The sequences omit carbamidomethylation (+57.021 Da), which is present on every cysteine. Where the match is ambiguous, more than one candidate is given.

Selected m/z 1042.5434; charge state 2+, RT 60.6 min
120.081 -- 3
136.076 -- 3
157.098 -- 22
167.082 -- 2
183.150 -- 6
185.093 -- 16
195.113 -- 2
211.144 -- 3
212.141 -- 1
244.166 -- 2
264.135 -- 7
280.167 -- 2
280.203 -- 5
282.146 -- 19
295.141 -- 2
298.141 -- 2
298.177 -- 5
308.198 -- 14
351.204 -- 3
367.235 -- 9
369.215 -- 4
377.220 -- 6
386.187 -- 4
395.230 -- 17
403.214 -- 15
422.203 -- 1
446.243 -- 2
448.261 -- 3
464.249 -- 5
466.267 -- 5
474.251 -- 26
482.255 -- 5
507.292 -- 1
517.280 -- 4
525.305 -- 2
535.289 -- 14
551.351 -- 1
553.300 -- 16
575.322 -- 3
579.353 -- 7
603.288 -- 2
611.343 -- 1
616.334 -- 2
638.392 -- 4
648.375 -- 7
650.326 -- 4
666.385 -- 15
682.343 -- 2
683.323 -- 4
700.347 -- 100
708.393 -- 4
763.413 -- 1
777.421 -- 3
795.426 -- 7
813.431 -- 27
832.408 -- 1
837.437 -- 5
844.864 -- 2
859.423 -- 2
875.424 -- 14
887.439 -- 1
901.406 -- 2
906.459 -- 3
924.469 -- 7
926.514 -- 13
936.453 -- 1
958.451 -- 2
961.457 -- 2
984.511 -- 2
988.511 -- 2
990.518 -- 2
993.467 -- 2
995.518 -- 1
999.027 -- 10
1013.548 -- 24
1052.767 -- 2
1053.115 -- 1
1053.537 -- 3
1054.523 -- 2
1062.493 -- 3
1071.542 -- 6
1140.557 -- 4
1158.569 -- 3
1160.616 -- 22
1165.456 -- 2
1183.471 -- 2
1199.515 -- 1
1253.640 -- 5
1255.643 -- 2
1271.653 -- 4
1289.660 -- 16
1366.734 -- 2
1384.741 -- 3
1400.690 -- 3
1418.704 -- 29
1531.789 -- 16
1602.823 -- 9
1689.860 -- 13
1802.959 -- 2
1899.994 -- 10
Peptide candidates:
1) SPPISAIEEFSIIPEAPMR: 0.99
Elemental formula: C94H150N22O29S; Mass error: +3.0 ppm; Observed mass: 2083.072 Da; Order not shown by the fragments: P17-R19
Assigned peaks: y3 = 403.214, y4 = 474.251, y5 = 603.288, y6 = 700.347, y7 = 813.431, y8 = 926.514, y9 = 1013.548, y10 = 1160.616, y11 = 1289.660, y12 = 1418.704, y13 = 1531.789, y14 = 1602.823, y15 = 1689.860, y17 = 1899.994, y18²⁺ = 999.027, b2 = 185.093, b3 = 282.146, b4 = 395.230, b6 = 553.300, b7 = 666.385, b8 = 795.426, b9 = 924.469, b10 = 1071.542, b11 = 1158.569, b12 = 1271.653, b13 = 1384.741, y3-NH3 = 386.187, y6-H2O = 682.343, y6-NH3 = 683.323, y12-H2O = 1400.690, y18-NH3²⁺ = 990.518, b2-H2O = 167.082, b3-H2O = 264.135, b4-H2O = 377.220, b5-H2O = 464.249, b6-H2O = 535.289, b7-H2O = 648.375, b8-H2O = 777.421, b9-H2O = 906.459, b10-H2O = 1053.537, b11-H2O = 1140.557, b12-H2O = 1253.640, b13-H2O = 1366.734, a2 = 157.098, a4 = 367.235, a6 = 525.305, a7 = 638.392, int(PI-CO) = 183.150, int(PP) = 195.113, int(PI) = 211.144, int(PIS-H2O) = 280.167, int(PEA) = 298.141, int(PIS) = 298.177, int(PPI) = 308.198, int(PISA) = 369.215, int(PPISA) = 466.267, int(PPISAI) = 579.353, int(PISAIE) = 611.343, Imm-F = 120.081

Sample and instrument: The sample originates from Homo sapiens. Fragmentation mode: HCD.